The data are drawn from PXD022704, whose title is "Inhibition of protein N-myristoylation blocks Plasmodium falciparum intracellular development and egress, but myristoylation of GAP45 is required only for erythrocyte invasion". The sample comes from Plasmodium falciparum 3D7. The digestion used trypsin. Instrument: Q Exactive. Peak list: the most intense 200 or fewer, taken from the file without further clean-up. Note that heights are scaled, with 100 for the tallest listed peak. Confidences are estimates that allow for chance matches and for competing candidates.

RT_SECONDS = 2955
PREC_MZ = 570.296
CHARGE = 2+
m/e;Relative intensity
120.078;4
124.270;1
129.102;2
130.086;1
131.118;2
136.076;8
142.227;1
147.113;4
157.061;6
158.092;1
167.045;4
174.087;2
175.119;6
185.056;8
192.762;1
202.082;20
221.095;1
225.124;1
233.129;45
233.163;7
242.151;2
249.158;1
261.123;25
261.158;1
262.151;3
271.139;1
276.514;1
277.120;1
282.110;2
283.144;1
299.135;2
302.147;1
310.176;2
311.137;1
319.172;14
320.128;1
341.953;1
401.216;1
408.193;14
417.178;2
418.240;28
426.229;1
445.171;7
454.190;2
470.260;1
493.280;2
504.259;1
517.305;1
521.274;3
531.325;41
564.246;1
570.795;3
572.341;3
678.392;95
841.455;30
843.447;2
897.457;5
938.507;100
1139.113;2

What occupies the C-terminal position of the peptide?
R, that is, arginine.

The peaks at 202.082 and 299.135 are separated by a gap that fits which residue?
The spacing of 97.053 matches proline (P), whose residue mass is 97.053.

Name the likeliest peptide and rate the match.
SNPYFIVGSR
Confidence: 0.99

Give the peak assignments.
136.08 imm(Y) | 158.09 y1-NH3 | 174.09 a2 | 175.12 y1 | 185.06 b2-NH3 | 202.08 b2 | 233.13 int. PY-CO | 233.16 int. FI-CO | 261.12 int. PY | 261.16 int. FI | 262.15 y2 | 271.14 a3 | 282.11 b3-NH3 | 283.14 int. YF-CO | 299.14 b3 | 302.15 y3-NH3 | 311.14 int. YF | 319.17 y3 | 401.22 y4-NH3 | 408.19 int. PYF | 418.24 y4 | 445.17 b4-NH3 | 521.27 int. PYFI | 531.33 y5 | 678.39 y6 | 841.46 y7 | 938.51 y8